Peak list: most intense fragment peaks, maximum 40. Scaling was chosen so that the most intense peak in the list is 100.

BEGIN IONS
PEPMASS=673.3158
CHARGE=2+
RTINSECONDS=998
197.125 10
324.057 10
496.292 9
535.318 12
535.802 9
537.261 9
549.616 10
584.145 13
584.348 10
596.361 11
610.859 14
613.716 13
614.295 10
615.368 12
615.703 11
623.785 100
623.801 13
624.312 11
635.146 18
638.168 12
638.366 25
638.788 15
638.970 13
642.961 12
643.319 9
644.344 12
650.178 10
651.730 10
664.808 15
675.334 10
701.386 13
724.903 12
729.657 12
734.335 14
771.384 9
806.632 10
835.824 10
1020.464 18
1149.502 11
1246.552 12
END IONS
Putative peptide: VPETWTDGPKDT
Chance of being right: 90%
Chemical formula: C59H88N14O22; Monoisotopic mass: 1344.6198 Da; Bond coverage: 3 of 11; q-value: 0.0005; Organism: Mus musculus; Precursor neutral mass: 1344.617 Da; Order taken from the database: T4-T12
What each peak is:
- 623.785: y11(2+)
- 1020.464: y9
- 664.808: parent-17(2+)
- 1246.552: y11
- 1149.502: y10
- 197.125: b2

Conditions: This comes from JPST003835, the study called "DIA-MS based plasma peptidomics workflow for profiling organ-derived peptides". Organism(s): Mus musculus. The sample: material: liver; extract: endogenous peptide extract. Sample preparation did not include digestion with a protease. MS instrument: timsTOF HT.